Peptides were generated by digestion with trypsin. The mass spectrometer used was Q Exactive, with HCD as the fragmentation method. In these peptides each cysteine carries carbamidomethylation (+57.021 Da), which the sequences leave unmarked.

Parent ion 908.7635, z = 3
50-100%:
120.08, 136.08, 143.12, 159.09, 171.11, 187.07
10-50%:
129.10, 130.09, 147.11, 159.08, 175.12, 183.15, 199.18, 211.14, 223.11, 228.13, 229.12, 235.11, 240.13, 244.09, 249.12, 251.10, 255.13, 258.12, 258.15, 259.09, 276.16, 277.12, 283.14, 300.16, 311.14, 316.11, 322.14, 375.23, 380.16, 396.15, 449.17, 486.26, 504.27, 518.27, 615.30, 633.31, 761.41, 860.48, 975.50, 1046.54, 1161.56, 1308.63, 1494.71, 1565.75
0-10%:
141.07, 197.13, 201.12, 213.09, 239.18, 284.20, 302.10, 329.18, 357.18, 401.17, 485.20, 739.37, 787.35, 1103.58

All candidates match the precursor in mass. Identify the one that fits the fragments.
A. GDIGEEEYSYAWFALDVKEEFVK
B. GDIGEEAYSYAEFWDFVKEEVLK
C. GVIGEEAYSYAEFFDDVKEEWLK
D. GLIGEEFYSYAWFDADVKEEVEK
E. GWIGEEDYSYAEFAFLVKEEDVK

The answer is D, GLIGEEFYSYAWFDADVKEEVEK.

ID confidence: 0.99
Peaks accounted for: 147.11 [y1], 276.16 [y2], 375.23 [y3], 504.27 [y4], 633.31 [y5], 761.41 [y6], 860.48 [y7], 975.50 [y8], 1046.54 [y9], 1161.56 [y10], 1308.63 [y11], 1494.71 [y12], 1565.75 [y13], 171.11 [b2], 284.20 [b3], 129.10 [y1-H2O], 130.09 [y1-NH3], 258.15 [y2-H2O], 486.26 [y4-H2O], 615.30 [y5-H2O], 143.12 [a2], 159.08 [int(GE-CO)], 187.07 [int(GE)], 201.12 [int(EV-CO)], 223.11 [int(YS-CO)], 229.12 [int(EV)], 235.11 [int(YA)], 249.12 [int(EF-CO)], 251.10 [int(YS)], 258.12 [int(AW)], 277.12 [int(EF)], 283.14 [int(FY-CO)], 300.16 [int(IGE)], 302.10 [int(DAD)], 311.14 [int(FY)], 316.11 [int(GEE)], 322.14 [int(SYA)], 401.17 [int(DADV)], 485.20 [int(YSYA)], 120.08 [F immonium], 136.08 [Y immonium], 159.09 [W immonium]